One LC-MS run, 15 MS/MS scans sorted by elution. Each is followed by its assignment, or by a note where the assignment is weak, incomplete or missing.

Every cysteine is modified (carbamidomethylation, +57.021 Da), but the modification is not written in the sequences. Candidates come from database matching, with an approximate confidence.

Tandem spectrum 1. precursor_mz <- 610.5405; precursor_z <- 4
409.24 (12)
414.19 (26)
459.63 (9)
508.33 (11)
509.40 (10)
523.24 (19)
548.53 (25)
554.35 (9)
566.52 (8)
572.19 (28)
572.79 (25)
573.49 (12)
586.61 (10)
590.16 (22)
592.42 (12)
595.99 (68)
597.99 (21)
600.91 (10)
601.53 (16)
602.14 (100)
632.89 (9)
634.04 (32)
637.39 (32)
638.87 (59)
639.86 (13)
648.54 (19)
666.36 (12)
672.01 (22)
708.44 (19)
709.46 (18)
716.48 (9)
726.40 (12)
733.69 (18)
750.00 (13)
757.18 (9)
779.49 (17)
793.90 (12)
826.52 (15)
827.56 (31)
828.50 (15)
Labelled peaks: 638.87 y17^3 | 637.39 y5 | 523.24 y4 | 708.44 y6 | 648.54 y12^2 | 779.49 y7 | 409.24 y3 | 508.33 b4-H2O or y14^3
Sequence: QLFHPEQLISGKEDAANNYAR and a calcium ion in place of two protons (+37.947 Da), position not fixed by the fragments
ID confidence: toss-up, 40%
Other candidates: none of these [toss-up, 60%]

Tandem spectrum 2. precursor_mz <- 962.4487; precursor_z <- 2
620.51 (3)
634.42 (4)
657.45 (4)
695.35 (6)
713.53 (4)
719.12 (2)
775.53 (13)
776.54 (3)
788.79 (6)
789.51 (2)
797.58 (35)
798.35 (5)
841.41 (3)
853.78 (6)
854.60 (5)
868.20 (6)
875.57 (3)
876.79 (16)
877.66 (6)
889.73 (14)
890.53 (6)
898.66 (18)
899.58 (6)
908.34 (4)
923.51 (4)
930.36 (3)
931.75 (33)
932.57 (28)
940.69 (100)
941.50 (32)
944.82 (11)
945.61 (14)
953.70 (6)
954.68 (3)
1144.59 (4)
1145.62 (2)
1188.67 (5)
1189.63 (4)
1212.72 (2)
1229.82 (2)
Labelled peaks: 797.58 y15^2 | 695.35 y7 | 1188.67 y12 | 1189.63 y12 13C | 875.57 y9-H2O | 930.36 b8
Sequence: CGINYQPPTVVPGGDLAK with a calcium ion in place of two protons (+37.947 Da) (unlocalised)
ID confidence: long shot, 30%
Other candidates: none of these [likely, 70%]

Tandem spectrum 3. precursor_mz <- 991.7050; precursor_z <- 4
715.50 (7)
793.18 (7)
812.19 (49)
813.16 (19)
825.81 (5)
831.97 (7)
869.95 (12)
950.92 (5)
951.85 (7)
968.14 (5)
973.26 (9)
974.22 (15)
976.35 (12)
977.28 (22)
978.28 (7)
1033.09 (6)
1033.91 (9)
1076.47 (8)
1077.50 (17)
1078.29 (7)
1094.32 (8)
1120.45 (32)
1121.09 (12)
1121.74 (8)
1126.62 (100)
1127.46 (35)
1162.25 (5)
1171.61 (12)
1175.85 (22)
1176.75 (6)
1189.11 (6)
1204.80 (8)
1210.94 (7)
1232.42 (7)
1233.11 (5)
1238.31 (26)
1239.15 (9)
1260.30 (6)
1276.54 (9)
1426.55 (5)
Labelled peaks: 1126.62 y31^3 | 812.19 y14^2 | 1120.45 y20^2 | 1238.31 y34^3 | 1171.61 b22^2 | 1276.54 y35^3 | 1076.47 y19^2 | 715.50 y6 | 1033.09 y18^2
Sequence: HN(deam)TSFPGAGEDEDDDHSSITIDPAEVELLRPSCVPR
ID confidence: toss-up, 40%
Other candidates: none of these [toss-up, 60%]

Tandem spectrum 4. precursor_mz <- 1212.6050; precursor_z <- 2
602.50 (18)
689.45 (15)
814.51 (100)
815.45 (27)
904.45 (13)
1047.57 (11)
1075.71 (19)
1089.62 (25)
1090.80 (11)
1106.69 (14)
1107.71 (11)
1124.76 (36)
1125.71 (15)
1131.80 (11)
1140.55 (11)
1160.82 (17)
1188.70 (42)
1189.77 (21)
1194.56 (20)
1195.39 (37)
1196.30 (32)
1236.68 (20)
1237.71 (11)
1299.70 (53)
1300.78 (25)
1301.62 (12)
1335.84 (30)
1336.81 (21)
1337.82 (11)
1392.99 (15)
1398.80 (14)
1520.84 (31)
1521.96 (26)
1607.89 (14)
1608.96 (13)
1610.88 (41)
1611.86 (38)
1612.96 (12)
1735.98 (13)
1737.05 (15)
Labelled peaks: 814.51 b7 | 1188.70 b10 | 1610.88 y15 | 1611.86 y15 13C | 1520.84 b13 | 1335.84 b11 | 815.45 b7 13C | 1521.96 b13 13C | 1089.62 y11 | 1189.77 b10 13C | 1336.81 b11 13C | 1236.68 y12 | 1075.71 b9 | 602.50 b5 | 1737.05 b16 13C | 689.45 y6 | 1607.89 b14 | 904.45 y9 | 1735.98 b16 | 1608.96 b14 13C | 1237.71 y12 13C | 1047.57 a9 | 1090.80 y11 13C
Sequence: GQIFRPDNFIFGQSGAGNNWAK
ID confidence: very likely, 90%
Share of listed intensity explained: 62%
Bond coverage: 8 of 21
Protein: Tubulin beta chain (TB927.1.2330, Q4GYY6)
Location: 82-103
Peptide ends: one end was not made by the enzyme
Order not fixed by the main ion series: G1-R5, P6-D7, N8-F9, G12-Q13, G15-A16, G17-K22

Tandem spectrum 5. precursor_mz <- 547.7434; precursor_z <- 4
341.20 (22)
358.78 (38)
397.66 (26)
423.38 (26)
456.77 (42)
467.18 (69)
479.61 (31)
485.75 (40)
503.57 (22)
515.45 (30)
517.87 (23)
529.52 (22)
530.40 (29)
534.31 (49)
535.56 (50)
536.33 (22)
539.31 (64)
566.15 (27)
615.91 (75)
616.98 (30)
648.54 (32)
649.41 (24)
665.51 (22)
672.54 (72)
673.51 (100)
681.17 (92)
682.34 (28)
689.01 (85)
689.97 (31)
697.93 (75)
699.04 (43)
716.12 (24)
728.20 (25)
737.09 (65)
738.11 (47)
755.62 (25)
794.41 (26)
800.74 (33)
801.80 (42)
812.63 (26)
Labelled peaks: 681.17 y5 | 615.91 y10^2 | 697.93 b13^2 | 672.54 y11^2 | 467.18 y3 | 737.09 y12^2 | 358.78 b7^2 | 800.74 y14^2 | 648.54 b12^2 | 479.61 b9^2 | 682.34 y5 13C | 566.15 y4 | 794.41 y6 | 423.38 b8^2 | 397.66 y6^2 | 716.12 b7
Sequence: GHYTEGAELIDSVLDVCCK plus a sodium ion in place of a proton (+21.982 Da), site not determined
ID confidence: very likely, 90%
Protein: Tubulin beta chain (TB927.1.2330, Q4GYY6)
Location: 104-122

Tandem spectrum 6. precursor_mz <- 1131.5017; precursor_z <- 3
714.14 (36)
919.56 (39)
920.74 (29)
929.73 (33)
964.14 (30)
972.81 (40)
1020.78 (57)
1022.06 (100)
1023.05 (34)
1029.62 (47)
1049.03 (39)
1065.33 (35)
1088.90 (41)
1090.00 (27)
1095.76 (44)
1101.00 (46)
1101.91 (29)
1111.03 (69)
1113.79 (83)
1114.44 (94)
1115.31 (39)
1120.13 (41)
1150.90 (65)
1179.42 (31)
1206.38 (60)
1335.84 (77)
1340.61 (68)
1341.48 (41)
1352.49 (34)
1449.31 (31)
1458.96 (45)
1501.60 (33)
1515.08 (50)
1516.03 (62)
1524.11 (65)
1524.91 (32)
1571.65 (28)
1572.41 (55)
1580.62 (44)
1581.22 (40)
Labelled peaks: 1022.06 y29^3 | 1335.84 y15 | 1111.03 y22^2 | 1340.61 y26^2 | 1524.11 b29^2 | 1029.62 b17^2 | 1580.62 b30^2 | 1088.90 y31^3 | 972.81 b16^2 | 919.56 y9 | 714.14 b6 | 964.14 b16-H2O^2 | 920.74 y9 13C | 1571.65 b30-H2O^2 or b30-NH3^2
Sequence: EAESCDCLQGFQICHSLGGGTGSGMGTLLISK and a sodium ion in place of a proton (+21.982 Da), position not fixed by the fragments
ID confidence: toss-up, 40%
Other candidates: none of these [toss-up, 60%]

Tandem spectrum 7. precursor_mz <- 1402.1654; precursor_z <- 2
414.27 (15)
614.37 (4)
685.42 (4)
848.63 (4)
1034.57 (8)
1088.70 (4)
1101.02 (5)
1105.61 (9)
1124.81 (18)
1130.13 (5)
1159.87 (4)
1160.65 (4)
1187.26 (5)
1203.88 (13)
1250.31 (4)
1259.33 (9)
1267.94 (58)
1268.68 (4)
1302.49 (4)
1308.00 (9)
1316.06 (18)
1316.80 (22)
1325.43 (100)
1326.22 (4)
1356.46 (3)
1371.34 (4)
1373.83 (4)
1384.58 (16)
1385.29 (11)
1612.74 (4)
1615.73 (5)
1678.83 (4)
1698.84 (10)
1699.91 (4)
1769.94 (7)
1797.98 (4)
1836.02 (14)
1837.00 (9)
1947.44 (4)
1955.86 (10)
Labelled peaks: 1325.43 y26^2 | 1267.94 y25^2 | 1124.81 y21^2 | 1316.06 y26-H2O^2 | 414.27 y4 | 1203.88 y23^2 | 1698.84 b18 | 1955.86 b20 | 1259.33 y25-H2O^2 | 1105.61 y10 | 1034.57 y9 | 1769.94 b19 | 1302.49 b15-H2O | 848.63 y8 | 1373.83 y27^2 | 614.37 y6 | 685.42 y7 | 1088.70 y10-NH3 | 1612.74 y14
Sequence: GPNGASAGVGAQHSQ(deam)CFAAWYASIPGLK
ID confidence: toss-up, 55%
Other candidates: GPN(deam)GASAGVGAQHSQCFAAWYASIPGLK [long shot, 10%]; none of these [long shot, 35%]
These differ only in where the modification sits.

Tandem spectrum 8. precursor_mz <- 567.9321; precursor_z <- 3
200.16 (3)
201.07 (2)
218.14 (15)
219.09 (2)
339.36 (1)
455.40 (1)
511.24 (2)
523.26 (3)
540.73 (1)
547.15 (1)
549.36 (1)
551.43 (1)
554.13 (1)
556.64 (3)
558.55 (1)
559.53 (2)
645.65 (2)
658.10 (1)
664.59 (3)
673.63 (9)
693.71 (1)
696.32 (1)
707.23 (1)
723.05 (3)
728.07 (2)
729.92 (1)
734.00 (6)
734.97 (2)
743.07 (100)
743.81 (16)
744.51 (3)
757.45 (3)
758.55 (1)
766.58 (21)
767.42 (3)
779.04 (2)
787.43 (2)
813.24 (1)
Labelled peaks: 743.07 b13^2 | 766.58 y13^2 | 218.14 y2 | 673.63 y11^2 | 734.00 b13-H2O^2 | 200.16 y2-H2O | 757.45 y13-H2O^2 | 723.05 y12^2
Sequence: GLSVPELTQQMFDAK with a calcium ion in place of two protons (+37.947 Da); the site is not settled
ID confidence: toss-up, 40%
Other candidates: none of these [toss-up, 60%]

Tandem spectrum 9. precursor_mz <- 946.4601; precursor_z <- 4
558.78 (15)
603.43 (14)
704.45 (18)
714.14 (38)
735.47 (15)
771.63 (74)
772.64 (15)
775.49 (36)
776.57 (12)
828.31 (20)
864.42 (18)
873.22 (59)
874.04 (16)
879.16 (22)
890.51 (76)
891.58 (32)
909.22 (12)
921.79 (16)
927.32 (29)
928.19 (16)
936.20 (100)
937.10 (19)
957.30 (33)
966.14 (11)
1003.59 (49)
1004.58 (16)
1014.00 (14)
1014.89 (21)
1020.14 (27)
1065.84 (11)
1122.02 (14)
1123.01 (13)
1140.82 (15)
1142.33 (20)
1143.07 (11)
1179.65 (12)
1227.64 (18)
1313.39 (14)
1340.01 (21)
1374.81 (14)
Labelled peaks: 936.20 b18^2 | 890.51 y8 | 771.63 b15^2 | 873.22 y16^2 | 1003.59 y9 | 775.49 y7 | 957.30 y18^2 | 891.58 y8 13C | 1020.14 b20^2 | 1340.01 y25^2 | 1014.89 y19^2 | 1142.33 y32^3 | 1227.64 y11 | 704.45 y6 | 1004.58 y9 13C | 1122.02 y21^2 | 1374.81 y12 | 603.43 y5 | 1313.39 b26-H2O^2 | 776.57 y7 13C
Sequence: GSITSVQAVYVPADDITDPAPATTFSHLDATTVLDR with a potassium ion in place of a proton (+37.956 Da) (unlocalised)
ID confidence: toss-up, 40%
Other candidates: none of these [toss-up, 60%]

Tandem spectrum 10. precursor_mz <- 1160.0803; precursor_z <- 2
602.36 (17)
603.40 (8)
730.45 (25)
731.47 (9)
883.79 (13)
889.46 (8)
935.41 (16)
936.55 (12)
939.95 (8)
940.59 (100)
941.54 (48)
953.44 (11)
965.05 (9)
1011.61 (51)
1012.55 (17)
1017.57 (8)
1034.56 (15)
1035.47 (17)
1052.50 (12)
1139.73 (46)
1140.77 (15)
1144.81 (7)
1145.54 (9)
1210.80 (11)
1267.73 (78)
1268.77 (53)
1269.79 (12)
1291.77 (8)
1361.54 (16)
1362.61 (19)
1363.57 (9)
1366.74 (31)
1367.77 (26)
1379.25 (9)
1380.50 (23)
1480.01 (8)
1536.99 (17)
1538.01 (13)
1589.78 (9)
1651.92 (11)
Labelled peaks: 940.59 y9 | 1267.73 y13 | 1268.77 y13 13C | 1011.61 y10 | 941.54 y9 13C | 1139.73 y11 | 1366.74 y14 | 1367.77 y14 13C | 730.45 y7 | 1362.61 b14-NH3 | 1035.47 b10-NH3 | 1536.99 y16 | 602.36 y5 | 1012.55 y10 13C | 935.41 b9-H2O | 1034.56 b10-H2O | 1140.77 y11 13C | 883.79 y19^2 | 1538.01 y16 13C | 936.55 b9-H2O 13C | 1052.50 b10 | 1210.80 y12 | 1651.92 y17 | 953.44 b9 | 1589.78 b16 | 965.05 y20^2 | 731.47 y7 13C | 1363.57 b14-NH3 13C | 603.40 y5 13C | 1480.01 y15
Sequence: ENFYGGN(deam)GIVGAQAPLGAGLAWR
ID confidence: very likely, 95%
Share of listed intensity explained: 87%
Bond coverage: 13 of 22
Protein: pyruvate dehydrogenase (acetyl-transferring) (Tb10.389.0890, Q388X3)
Location: 146-168
Order not fixed by the main ion series: E1-F3, P15-L16, G17-A18, G19-R23

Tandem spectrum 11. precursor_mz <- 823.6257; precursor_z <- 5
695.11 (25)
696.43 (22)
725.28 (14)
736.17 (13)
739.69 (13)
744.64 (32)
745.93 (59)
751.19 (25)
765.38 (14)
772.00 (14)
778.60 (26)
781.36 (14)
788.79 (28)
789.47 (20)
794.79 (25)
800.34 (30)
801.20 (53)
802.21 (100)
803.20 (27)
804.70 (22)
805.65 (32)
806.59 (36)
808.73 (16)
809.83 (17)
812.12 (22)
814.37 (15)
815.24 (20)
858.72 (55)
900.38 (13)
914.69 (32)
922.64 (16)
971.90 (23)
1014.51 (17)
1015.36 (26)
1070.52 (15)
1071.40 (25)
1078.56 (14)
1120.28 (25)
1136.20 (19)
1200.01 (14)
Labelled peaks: 802.21 b16^2 | 858.72 b17^2 | 801.20 y15^2 or b23^3 | 914.69 y17^2 | 744.64 y14^2 | 800.34 y22^3 | 1014.51 y19^2 or b10-H2O
Sequence: GVHLVATCHGESLAGLLQNQSLNLLVGGTAHAFLSNEER at M+1
ID confidence: likely, 75%
Other candidates: GVHLVATCHGESLAGLLQN(deam)QSLNLLVGGTAHAFLSNEER [long shot, 10%]; none of these [long shot, 15%]
Deamidation and a 13C precursor both add about 1 Da.

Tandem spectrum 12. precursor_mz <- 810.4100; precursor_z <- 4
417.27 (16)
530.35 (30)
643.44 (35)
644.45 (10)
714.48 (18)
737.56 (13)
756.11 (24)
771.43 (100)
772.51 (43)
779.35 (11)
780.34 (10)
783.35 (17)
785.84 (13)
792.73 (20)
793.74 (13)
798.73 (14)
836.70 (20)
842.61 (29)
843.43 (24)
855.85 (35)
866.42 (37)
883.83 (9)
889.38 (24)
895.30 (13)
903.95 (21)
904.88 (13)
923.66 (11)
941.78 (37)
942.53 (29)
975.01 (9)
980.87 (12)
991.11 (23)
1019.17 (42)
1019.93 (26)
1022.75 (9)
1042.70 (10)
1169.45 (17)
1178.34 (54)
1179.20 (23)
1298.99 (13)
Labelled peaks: none
Sequence: unassigned

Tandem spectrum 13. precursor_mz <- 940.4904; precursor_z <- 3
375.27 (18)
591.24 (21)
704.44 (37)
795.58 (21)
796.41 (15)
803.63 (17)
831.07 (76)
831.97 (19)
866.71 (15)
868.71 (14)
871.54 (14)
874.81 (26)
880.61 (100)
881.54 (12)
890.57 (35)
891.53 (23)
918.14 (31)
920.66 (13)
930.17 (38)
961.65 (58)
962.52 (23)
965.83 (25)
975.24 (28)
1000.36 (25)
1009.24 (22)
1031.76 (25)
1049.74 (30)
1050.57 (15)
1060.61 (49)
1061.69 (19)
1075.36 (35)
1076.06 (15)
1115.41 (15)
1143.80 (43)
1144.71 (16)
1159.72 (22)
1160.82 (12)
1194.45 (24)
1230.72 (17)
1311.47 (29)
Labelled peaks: 880.61 b16^2 | 831.07 b15^2 | 961.65 y9 | 1060.61 y10 | 1143.80 y21^2 | 930.17 b17^2 | 704.44 y6 | 1075.36 y20^2 | 890.57 y8 | 918.14 y17^2 | 1049.74 b20-H2O^2 | 1311.47 y24^2 | 975.24 y18^2 | 874.81 y24^3 | 1031.76 y19^2 | 965.83 b18^2 | 1194.45 y22^2 | 891.53 y8 13C | 962.52 y9 13C | 1159.72 y11 | 1009.24 b19^2 | 795.58 b14^2 | 591.24 y5 | 1061.69 y10 13C | 375.27 y3 | 803.63 y7 | 1230.72 y12 | 1115.41 b21^2 | 871.54 b8 | 1160.82 y11 13C
Sequence: VVYATHSLNPLENEAVVASVLTDLSR plus a sodium ion in place of a proton (+21.982 Da), site not determined
ID confidence: very likely, 90%
Protein: SAM-dependent MTase RsmB/NOP-type domain-containing protein (Tb11.01.8230, Q381D3)
Location: 551-576

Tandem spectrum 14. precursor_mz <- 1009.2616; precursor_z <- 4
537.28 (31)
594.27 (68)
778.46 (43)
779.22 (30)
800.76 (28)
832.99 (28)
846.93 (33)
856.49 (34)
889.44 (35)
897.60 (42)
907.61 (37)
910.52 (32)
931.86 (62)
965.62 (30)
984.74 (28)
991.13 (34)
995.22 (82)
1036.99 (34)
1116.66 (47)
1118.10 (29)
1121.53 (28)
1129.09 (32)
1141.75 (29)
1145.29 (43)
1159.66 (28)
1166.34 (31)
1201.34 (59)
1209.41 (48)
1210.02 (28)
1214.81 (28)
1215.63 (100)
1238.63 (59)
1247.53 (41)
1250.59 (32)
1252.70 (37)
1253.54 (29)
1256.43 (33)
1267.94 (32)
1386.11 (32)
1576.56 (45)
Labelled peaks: 1215.63 b10-H2O | 594.27 y5 | 1201.34 b22^2 | 778.46 y7 | 889.44 y18^2 | 856.49 y26^3 | 1036.99 b18^2 | 846.93 b14^2 | 1129.09 b20^2 | 1386.11 b26^2 | 537.28 y4
Sequence: SFQETWLILN(deam)SFPKPIIGAISGNSPAGGCVLALGCDSR
ID confidence: toss-up, 55%
Other candidates: SFQETWLILNSFPKPIIGAISGNSPAGGCVLALGCDSR at M+1 [long shot, 15%]; none of these [long shot, 30%]

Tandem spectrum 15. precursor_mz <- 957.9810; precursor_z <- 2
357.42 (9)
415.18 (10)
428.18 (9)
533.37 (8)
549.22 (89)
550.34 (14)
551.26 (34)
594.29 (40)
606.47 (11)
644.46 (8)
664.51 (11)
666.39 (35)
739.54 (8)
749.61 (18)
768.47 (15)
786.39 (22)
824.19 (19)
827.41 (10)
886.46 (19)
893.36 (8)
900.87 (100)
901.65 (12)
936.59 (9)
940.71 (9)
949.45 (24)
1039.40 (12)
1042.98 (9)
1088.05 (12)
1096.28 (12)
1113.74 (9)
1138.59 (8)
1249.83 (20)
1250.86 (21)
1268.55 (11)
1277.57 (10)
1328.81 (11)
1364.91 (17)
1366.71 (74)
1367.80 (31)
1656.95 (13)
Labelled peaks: none
Sequence: unidentified

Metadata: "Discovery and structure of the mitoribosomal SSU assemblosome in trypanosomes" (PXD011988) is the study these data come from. Sampled organism(s): Trypanosoma brucei brucei TREU927. Experimental condition: strain: TREU927; material: affinity-purified mitoribosomal small subunit assembly intermediate. Cleaved with trypsin. The measurements were made on LTQ Orbitrap Elite. The fragment scans are low resolution (about ±0.5 m/z).